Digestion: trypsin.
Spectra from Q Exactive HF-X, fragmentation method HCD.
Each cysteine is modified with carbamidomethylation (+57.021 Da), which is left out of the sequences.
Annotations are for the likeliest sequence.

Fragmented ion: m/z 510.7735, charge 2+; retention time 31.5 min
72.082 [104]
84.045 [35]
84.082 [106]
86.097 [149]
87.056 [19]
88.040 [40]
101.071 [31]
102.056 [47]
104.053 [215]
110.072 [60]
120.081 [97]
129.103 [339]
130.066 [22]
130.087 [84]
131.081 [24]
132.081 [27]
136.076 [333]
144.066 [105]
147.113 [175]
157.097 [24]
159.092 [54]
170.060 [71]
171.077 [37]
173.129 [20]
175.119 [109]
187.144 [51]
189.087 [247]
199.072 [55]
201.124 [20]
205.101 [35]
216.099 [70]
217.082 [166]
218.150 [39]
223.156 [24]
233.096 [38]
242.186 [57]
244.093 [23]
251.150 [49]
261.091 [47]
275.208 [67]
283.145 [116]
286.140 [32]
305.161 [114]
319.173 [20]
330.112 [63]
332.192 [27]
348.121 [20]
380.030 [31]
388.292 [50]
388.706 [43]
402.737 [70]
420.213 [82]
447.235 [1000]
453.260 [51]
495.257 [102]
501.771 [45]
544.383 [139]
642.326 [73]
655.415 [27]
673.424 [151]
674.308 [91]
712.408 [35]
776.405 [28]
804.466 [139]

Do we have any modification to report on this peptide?
Modifications to report: none.

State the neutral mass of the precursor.
Taking the proton mass 1.00728 off the m/z and then multiplying by 2 gives 1019.532 Da.

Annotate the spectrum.
  147.113 y1
  275.208 y2
  388.292 y3
  544.383 y5
  673.424 y6
  804.466 y7
  402.737 y7++
  453.260 y8++
  217.082 b2
  348.121 b3
  129.103 y1-H2O
  130.087 y1-NH3
  655.415 y6-H2O
  199.072 b2-H2O
  330.112 b3-H2O
  88.040 a1
  189.087 a2
  501.771 parent-H2O++
  286.140 internal EGV
  72.082 imm(V)
  84.045 imm(E-H2O)
  84.082 imm(K-NH3)
  86.097 imm(L/I)
  102.056 imm(E)
  104.053 imm(M)

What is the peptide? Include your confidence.
DTMEGVLKK [very high, 99%]